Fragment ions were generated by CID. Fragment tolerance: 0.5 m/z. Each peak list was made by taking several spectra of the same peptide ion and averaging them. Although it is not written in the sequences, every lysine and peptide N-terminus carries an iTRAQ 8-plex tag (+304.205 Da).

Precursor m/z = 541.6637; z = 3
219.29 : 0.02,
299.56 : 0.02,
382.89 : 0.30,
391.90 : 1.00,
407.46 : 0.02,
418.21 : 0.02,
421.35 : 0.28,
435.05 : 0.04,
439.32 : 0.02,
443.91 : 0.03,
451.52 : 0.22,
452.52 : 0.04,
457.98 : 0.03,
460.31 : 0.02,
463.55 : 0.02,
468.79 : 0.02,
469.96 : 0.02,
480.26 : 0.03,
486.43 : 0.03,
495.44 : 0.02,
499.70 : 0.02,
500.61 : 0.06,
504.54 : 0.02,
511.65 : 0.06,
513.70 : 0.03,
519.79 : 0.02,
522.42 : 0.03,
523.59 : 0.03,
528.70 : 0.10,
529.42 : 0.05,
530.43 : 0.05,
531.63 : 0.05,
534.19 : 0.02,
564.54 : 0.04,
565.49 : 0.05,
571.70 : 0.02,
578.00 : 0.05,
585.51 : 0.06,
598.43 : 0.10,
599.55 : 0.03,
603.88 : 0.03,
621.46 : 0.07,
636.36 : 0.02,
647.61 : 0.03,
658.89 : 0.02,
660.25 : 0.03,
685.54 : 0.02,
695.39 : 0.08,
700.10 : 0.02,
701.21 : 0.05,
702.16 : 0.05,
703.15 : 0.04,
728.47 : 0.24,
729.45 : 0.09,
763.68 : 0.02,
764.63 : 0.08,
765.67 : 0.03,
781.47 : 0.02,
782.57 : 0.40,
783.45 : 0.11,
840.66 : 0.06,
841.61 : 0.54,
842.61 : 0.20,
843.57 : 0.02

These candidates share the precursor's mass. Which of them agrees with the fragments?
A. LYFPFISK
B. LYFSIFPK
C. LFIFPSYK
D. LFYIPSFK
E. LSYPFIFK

Best fit: D
Matched ions (b and y): 3 for A, 4 for B, 5 for C, 11 for D and 5 for E.

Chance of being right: 99%
Peak assignments:
- y4-H2O++, 382.89
- y4++, 391.90
- b4++, 421.35
- y1, 451.52
- y1 isotope, 452.52
- b2, 565.49
- y2, 598.43
- y2 isotope, 599.55
- y3, 685.54
- b3, 728.47
- b3 isotope, 729.45
- y4, 782.57
- y4 isotope, 783.45
- b4, 841.61
- b4 isotope, 842.61